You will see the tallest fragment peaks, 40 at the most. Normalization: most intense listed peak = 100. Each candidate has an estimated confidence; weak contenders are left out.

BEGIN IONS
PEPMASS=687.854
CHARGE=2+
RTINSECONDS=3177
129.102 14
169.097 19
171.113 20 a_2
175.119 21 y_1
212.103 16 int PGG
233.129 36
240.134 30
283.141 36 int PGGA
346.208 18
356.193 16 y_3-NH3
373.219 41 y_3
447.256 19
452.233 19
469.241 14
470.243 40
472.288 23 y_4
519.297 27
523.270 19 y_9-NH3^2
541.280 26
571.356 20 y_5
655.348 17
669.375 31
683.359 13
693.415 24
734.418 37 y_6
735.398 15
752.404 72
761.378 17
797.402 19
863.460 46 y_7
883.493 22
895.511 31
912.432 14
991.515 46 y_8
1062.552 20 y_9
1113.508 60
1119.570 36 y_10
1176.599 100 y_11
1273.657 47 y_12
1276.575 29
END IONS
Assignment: TPGGAQEYVVPTR
Chance of being right: 99%
Formula: C60H95N17O20; Theoretical neutral mass: 1373.6939 Da; Order not shown by the fragments: P11-T12

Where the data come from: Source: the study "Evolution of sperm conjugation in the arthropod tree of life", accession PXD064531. The sample: organism: Cuerna striata; material: spermatostyles (pooled from several males); extract: SDS-PAGE gel slice, in-gel tryptic digest; fraction: gel slice 3. Protein cleavage by trypsin. Tandem mass spectra were obtained on Orbitrap Fusion Lumos.